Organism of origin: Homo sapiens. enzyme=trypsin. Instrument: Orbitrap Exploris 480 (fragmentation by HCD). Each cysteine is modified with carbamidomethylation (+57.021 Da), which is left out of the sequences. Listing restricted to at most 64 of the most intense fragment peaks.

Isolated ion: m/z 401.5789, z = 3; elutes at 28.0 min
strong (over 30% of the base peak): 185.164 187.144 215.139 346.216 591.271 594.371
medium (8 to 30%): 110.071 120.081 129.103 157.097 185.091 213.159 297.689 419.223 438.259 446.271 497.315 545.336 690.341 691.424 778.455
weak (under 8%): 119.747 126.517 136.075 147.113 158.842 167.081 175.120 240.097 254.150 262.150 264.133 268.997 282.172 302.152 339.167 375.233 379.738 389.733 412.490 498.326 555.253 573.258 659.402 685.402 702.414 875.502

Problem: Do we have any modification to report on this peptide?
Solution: No, none.

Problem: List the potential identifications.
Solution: TLIPSPPPRPK, very high

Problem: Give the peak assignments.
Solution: 129.103 -> y1-H2O, 147.113 -> y1, 157.097 -> internal-PS-CO, 167.081 -> internal-PS-H2O, 185.091 -> internal-PS, 187.144 -> a2, 215.139 -> b2, 297.689 -> y5++, 346.216 -> y6++, 389.733 -> y7++, 438.259 -> y8++, 497.315 -> y4, 594.371 -> y5, 691.424 -> y6, 778.455 -> y7, 875.502 -> y8

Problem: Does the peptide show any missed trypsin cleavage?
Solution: Missed sites: 0.

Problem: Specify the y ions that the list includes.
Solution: y1, y4, y5, y6, y7 and y8.

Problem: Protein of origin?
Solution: ADP-ribosylation factor-binding protein GGA3 (GGA3, Q9NZ52), residues 155 to 165.